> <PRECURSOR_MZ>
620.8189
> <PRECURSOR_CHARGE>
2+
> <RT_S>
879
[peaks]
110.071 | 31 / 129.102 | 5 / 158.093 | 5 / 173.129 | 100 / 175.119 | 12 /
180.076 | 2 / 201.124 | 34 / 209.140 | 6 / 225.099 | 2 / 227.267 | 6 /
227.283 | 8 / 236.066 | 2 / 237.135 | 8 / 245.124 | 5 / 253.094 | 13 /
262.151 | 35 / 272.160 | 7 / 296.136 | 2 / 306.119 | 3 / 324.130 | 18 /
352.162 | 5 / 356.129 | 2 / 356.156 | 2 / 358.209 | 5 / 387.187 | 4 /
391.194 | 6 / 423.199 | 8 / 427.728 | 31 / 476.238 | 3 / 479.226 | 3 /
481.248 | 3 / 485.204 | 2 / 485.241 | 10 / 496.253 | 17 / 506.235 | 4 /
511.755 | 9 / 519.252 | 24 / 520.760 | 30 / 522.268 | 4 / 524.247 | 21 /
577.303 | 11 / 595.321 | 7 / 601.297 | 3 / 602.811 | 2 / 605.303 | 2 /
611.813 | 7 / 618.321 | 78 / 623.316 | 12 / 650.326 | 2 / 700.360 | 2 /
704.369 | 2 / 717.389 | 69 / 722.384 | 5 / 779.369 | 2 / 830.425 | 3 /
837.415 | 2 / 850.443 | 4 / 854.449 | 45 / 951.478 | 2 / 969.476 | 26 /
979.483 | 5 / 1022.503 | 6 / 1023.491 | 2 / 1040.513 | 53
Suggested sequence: SIADHVVQESR (99%)
Modifications: none | Molecular formula: C51H85N17O19 | Monoisotopic mass: 1239.6208 Da | Matched intensity: 93% | Backbone bonds with an ion: 10 of 10 | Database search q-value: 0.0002 | Measured neutral mass: 1239.623 Da | Order not shown by the fragments: none
Peak annotations:
ion	m/z
y(1)+	175.119
y(2)+	262.151
y(3)+	391.194
y(4)+	519.252
y(5)+	618.321
y(6)+	717.389
y(7)+	854.449
y(7)++	427.728
y(8)+	969.476
y(8)++	485.241
y(9)+	1040.513
y(9)++	520.760
y(10)++	577.303
b(2)+	201.124
b(3)+	272.160
b(4)+	387.187
b(5)+	524.247
b(6)+	623.316
b(7)+	722.384
b(8)+	850.443
b(9)+	979.483
y(1)-NH3+	158.093
y(2)-NH3+	245.124
y(5)-NH3+	601.297
y(6)-NH3+	700.360
y(7)-NH3+	837.415
y(8)-H2O++	476.238
y(9)-H2O+	1022.503
y(9)-NH3+	1023.491
y(9)-H2O++	511.755
b(5)-H2O+	506.235
b(6)-H2O+	605.303
b(7)-H2O+	704.369
a(2)+	173.129
a(5)+	496.253
a(6)+	595.321
precursor-H2O++	611.813
internal HV-CO	209.140
internal DH-CO	225.099
internal HV	237.135
internal DH	253.094
internal ADH	324.130
internal DHV	352.162
internal ADHV	423.199
imm(H)	110.071

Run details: The digest was prepared with trypsin. Dissociation method: HCD.